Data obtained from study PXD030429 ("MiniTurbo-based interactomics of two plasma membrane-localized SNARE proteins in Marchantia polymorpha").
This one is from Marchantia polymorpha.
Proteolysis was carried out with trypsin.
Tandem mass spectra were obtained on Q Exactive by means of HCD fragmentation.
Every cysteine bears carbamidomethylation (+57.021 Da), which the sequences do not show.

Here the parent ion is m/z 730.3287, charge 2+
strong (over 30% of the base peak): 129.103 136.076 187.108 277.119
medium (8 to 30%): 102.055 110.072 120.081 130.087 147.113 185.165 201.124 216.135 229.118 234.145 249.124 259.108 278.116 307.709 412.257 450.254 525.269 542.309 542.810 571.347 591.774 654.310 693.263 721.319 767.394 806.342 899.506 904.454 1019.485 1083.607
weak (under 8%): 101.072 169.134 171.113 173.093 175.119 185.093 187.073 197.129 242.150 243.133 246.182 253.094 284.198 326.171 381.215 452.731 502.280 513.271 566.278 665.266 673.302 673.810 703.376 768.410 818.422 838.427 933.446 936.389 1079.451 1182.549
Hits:
* GGYYDHIEGSFSK [confident]
Calculated mass: 1458.6416 Da | Precursor error: +0.9 ppm | Share of listed intensity explained: 46% | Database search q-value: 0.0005 | Observed mass: 1458.643 Da | Specificity: one end was not made by the enzyme
Interpreted peaks:
m/z 147.113: y1
m/z 234.145: y2
m/z 381.215: y3
m/z 525.269: y5
m/z 654.310: y6
m/z 767.394: y7
m/z 904.454: y8
m/z 452.731: y8^2
m/z 1019.485: y9
m/z 1182.549: y10
m/z 591.774: y10^2
m/z 673.302: y11^2
m/z 278.116: b3
m/z 693.263: b6
m/z 806.342: b7
m/z 1079.451: b10
m/z 129.103: y1-H2O
m/z 130.087: y1-NH3
m/z 216.135: y2-H2O
m/z 665.266: a6
m/z 721.319: p-H2O^2
m/z 102.055: immonium E
m/z 110.072: immonium H
m/z 120.081: immonium F
m/z 136.076: immonium Y